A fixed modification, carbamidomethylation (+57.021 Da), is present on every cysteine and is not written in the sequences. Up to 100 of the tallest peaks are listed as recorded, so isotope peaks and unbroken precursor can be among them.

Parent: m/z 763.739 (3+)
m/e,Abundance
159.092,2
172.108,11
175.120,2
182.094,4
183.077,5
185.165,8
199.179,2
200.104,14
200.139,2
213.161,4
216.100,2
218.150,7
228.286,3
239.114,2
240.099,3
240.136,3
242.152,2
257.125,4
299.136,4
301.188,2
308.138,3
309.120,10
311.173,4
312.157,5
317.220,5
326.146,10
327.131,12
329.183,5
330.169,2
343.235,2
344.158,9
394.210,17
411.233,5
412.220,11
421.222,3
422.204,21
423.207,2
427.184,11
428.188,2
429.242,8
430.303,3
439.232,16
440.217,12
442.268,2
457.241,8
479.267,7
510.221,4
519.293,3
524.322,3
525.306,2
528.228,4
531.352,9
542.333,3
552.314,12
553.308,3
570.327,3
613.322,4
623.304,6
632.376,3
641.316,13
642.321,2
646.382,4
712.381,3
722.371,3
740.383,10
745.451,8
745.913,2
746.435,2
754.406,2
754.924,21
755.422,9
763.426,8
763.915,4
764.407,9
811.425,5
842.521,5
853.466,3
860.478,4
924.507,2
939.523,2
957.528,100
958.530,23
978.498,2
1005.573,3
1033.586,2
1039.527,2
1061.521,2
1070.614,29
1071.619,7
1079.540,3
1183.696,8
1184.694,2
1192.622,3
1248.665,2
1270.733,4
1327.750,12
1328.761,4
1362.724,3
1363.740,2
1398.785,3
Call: IVEDEDIINKDYPLLSAVSR
Probability: 90%
Modified residues: none | Chemical formula: C101H165N25O35 | Calculated monoisotopic mass: 2288.1900 Da | Share of listed intensity explained: 8% | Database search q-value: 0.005 | From protein: Cytosol aminopeptidase domain-containing protein (101742623, A0A8R1WH99) | Position in protein: 216-235 | Protein's organism: Bombyx mori | Precursor neutral mass: 2288.195 Da
Peak annotations: 172.108 y3-H2O++, 175.120 y1, 185.165 a2, 213.161 b2, 519.293 y5, 632.376 y6, 745.451 y7, 842.521 y8, 1005.573 y9, 1079.540 y19-H2O++, 1362.724 y12

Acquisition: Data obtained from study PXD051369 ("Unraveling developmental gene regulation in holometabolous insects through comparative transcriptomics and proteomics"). The sample under study is from Bombyx mori. Experimental condition: material: whole animal; time: pupa, day 3 post-pupation; stage: pupa. Enzyme: trypsin. Run on Orbitrap Exploris 480, fragmented with HCD.